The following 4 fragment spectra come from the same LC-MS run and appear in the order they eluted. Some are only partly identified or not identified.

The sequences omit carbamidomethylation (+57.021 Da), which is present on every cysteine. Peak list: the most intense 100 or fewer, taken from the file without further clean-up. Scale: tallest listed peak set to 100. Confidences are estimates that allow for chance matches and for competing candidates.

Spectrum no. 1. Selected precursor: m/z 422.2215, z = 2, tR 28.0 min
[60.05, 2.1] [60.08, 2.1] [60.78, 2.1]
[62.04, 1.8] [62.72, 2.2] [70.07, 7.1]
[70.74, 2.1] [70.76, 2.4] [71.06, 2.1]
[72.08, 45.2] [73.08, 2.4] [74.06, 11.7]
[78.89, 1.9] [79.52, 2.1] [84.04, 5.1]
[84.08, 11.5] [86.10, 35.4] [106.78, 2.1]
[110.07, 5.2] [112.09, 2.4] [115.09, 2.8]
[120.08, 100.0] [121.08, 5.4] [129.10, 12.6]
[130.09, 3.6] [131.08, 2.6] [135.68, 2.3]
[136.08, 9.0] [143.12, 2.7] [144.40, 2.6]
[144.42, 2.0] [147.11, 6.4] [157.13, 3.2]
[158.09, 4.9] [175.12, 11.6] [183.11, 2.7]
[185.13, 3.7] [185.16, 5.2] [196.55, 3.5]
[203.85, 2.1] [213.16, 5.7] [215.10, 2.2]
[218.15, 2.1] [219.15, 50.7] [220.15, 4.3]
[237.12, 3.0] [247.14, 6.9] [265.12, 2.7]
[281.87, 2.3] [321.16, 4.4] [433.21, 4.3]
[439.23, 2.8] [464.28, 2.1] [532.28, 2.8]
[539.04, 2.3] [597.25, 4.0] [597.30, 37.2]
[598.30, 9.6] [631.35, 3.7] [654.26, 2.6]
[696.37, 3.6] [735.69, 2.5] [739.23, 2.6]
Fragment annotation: 120.08 F immonium | 219.15 a2 | 72.08 V immonium | 597.30 y5 | 74.06 T immonium | 175.12 y1 | 598.30 y5 13C | 136.08 Y immonium | 247.14 b2 | 121.08 F immonium 13C | 158.09 y1-NH3 | 321.16 y2-NH3 | 220.15 a2 13C | 696.37 y6 | 237.12 internal TY-CO | 439.23 y3 | 265.12 internal TY | 112.09 R-NH3 immonium | 73.08 V immonium 13C | 60.05 S immonium
Candidate: FVSATYR
Confidence: 0.70

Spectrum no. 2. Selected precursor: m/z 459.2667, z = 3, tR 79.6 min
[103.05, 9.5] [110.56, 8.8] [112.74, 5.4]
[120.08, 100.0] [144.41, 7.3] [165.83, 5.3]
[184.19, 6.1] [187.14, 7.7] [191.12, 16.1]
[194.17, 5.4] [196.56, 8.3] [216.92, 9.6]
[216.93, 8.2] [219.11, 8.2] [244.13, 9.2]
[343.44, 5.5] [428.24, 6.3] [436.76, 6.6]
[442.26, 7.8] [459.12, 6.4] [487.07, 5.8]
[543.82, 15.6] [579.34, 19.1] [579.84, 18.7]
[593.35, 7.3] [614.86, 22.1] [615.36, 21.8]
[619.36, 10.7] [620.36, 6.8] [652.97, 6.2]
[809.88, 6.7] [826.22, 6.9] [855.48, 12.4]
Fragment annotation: 120.08 F immonium | 614.86 y11(2+) | 615.36 y11(2+) 13C | 579.34 y10(2+) | 579.84 y10(2+) 13C | 191.12 a2 | 543.82 y9(2+) | 855.48 y7-NH3 | 619.36 y5 | 244.13 internal AAT | 219.11 b2 | 620.36 y5 13C | 436.76 y7(2+) | 428.24 y7-NH3(2+)
Candidate: FAATIPRPFTVR
Confidence: 0.90
Theoretical neutral mass: 1374.7772 Da
Precursor mass error: +0.8 ppm
Bonds covered: 5 of 11
Order not shown by the fragments: T4-I5, P6-R7, P8-R12

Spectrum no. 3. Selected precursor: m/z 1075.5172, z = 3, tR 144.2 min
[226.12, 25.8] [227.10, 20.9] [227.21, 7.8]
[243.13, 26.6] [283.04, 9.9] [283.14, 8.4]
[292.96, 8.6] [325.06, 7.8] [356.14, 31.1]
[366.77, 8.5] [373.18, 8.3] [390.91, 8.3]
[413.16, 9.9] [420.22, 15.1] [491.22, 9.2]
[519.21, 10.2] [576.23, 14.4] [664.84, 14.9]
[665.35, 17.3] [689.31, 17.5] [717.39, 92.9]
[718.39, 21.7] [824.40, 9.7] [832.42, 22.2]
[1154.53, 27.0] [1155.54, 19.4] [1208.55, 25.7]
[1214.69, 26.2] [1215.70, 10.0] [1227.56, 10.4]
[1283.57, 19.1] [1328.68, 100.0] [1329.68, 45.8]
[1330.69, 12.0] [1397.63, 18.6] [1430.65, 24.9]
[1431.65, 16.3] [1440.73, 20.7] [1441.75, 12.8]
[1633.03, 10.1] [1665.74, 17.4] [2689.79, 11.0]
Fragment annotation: 1328.68 y12 | 717.39 y6 | 1329.68 y12 13C | 356.14 internal PEE | 1208.55 b11 | 832.42 y7 | 718.39 y6 13C | 689.31 internal PEEYGI | 665.35 y12(2+) 13C | 420.22 y3 | 664.84 y12(2+) | 576.23 internal PEEYG | 1330.69 y12 13C2 | 519.21 internal PEEY | 283.14 internal PAN
Candidate: NFDGVFQETAVPEEYGIPANTLDPSISWK
Confidence: 0.60

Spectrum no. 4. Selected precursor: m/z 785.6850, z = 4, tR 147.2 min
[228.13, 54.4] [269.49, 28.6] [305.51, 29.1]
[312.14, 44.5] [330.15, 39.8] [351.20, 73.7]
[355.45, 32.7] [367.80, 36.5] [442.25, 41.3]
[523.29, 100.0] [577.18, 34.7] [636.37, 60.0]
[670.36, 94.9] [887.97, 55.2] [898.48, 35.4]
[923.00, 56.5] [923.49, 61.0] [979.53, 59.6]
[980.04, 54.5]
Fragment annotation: 523.29 y5 | 670.36 internal PMTINL | 351.20 y3 | 923.49 y18(2+) 13C | 636.37 y6 | 979.53 y19(2+) | 923.00 y18(2+) | 980.04 y19(2+) 13C | 312.14 internal PMT-H2O | 330.15 internal PMT
Candidate: VSPMTINLINVLADNGRLPLTGDVITAFGK
Confidence: 0.60

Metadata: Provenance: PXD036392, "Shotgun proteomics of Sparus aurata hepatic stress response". Source species: Sparus aurata. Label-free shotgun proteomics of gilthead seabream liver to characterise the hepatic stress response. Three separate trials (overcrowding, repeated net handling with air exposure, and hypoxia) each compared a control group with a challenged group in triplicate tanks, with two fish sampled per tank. Liver proteins extracted in urea/thiourea/CHAPS, cleaned up, SP3 digestion with Trypsin/LysC; 500 ng peptides on nanoLC (50 cm C18 EASY-Spray) coupled to Q Exactive, positive-mode DDA top-10 HCD, label-free. Experimental condition: material: liver; trial: net handling; time: 45 days. Cleaved with trypsin. Instrument of acquisition: Q Exactive.